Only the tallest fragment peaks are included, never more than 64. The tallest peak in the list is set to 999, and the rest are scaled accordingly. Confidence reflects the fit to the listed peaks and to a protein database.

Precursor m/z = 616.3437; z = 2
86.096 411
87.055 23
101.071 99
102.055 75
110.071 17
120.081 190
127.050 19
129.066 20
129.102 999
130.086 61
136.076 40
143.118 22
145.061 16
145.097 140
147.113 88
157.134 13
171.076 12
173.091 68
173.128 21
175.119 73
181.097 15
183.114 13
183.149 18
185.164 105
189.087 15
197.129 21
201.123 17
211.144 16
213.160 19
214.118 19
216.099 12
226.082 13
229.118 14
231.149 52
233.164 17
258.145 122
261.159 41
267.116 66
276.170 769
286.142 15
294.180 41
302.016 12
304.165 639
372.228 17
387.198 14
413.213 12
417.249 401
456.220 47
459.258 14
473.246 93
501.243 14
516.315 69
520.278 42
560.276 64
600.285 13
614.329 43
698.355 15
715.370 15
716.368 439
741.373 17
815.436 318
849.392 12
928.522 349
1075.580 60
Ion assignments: {"129.102": "a1", "276.170": "a2", "304.165": "b2", "716.368": "y8", "86.096": "Imm-L/I", "417.249": "b3", "928.522": "y10", "815.436": "y9", "120.081": "Imm-F", "185.164": "internal LV-CO", "473.246": "y5", "175.119": "y1", "516.315": "b4", "560.276": "y6", "1075.580": "y11", "456.220": "y5-NH3", "261.159": "internal FL", "127.050": "internal GS-H2O", "213.160": "internal LV", "233.164": "internal FL-CO", "145.061": "internal GS", "698.355": "y8-H2O"}
Plausible peptides:
  [Carbamidomethyl]-VFLVVGSPGGSR, probability 85%
Mods: carbamidomethylation on the N-terminus; Calculated monoisotopic mass: 1230.6721 Da; Cleavages seen: 7 of 11; Residues whose order the peaks leave open: V5-G6, P8-S11

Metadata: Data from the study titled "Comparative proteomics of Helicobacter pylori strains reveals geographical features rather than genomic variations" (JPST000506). Experimental condition: organism: Helicobacter pylori. The digesting enzyme was trypsin.